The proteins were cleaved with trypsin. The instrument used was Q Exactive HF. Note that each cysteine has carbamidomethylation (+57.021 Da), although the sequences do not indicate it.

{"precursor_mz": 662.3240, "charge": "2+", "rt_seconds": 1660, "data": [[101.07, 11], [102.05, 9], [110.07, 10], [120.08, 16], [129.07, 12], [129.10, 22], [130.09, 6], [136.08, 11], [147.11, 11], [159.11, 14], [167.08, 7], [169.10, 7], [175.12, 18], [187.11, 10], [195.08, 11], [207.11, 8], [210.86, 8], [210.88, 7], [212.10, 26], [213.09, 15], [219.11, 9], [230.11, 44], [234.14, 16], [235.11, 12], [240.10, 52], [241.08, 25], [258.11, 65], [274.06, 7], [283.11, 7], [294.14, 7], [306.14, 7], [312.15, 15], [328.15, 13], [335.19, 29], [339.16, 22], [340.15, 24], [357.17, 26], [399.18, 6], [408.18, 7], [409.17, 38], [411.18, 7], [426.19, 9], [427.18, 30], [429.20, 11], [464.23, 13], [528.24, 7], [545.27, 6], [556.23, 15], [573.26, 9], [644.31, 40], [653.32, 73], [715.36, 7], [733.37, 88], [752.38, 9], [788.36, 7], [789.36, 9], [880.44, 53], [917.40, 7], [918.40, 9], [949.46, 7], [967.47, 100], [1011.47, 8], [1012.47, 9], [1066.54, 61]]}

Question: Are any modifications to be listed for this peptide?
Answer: Modifications to report: none.

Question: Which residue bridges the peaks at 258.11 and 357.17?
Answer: The spacing comes out at 99.06. That corresponds to valine (V), residue mass 99.07.

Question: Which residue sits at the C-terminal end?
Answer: Lysine, written K.

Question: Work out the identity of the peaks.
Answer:
a1	101.07
E immonium	102.05
F immonium	120.08
y1-18	129.10
y1-17	130.09
y1	147.11
int. VS-28	159.11
int. AP	169.10
int. VS	187.11
int. SF-28	207.11
int. FA	219.11
a2	230.11
y2	234.14
int. SF	235.11
b2-18	240.10
b2-17	241.08
b2	258.11
int. SFA	306.14
int. PTE	328.15
y3	335.19
b3-18	339.16
b3-17	340.15
b3	357.17
int. APTE	399.18
b4-18	426.19
b4-17	427.18
int. PTET	429.20
y4	464.23
b5-18	573.26
parent-18^2+	653.32
y7-18	715.36
y7	733.37
y8	880.44
y9-18	949.46
y9	967.47
y10	1066.54

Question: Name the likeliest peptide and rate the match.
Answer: QEVSFAPTETSK
Confidence in the match: high

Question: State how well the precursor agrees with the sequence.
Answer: Against the calculated m/z of 662.3250, the error is -1.5 ppm.

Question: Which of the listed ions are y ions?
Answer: y1, y2, y3, y4, y7, y8, y9 and y10.

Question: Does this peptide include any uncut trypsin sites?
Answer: No, none.

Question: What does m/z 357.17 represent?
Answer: For m/z 357.17, the assignment is b3: the first 3 residues (QEV), charge 1+.